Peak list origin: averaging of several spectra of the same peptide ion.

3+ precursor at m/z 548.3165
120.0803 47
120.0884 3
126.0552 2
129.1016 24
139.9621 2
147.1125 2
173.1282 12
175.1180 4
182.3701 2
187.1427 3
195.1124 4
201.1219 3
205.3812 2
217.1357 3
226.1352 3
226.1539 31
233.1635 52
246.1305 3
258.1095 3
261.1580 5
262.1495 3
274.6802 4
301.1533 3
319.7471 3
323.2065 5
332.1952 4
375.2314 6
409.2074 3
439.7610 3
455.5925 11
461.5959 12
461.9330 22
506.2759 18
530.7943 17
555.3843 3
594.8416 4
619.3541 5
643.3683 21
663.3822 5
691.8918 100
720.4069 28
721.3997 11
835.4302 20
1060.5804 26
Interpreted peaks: y12++ 691.8918, a2+ 233.1635, Imm-F 120.0803, internal PK 226.1539, y6+ 720.4069, y9+ 1060.5804, y11++ 643.3683, y7+ 835.4302, y4+ 506.2759, y9++ 530.7943, internal IS-CO 173.1282, y12+++ 461.5959, y6+ isotope 721.3997, y3+ 375.2314, b2+ 261.1580, y5+ 619.3541, internal PPK 323.2065, b6-NH3+ 663.3822, y1+ 175.1180, y10++ 594.8416, b6-NH3++ 332.1952, internal PP 195.1124, y2+ 262.1495, y7-H2O++ 409.2074, internal IS 201.1219
Proposed peptides:
1. LFPPKPKDTLMISR - confident
PTMs: none
Chemical formula: C76H127N19O19S
Calculated mass: 1641.9276 Da
Share of listed intensity explained: 82%
Cleavages seen: 11 of 13
Residues whose order the peaks leave open: L1-F2, P6-K7

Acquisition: Ion dissociation was performed by HCD.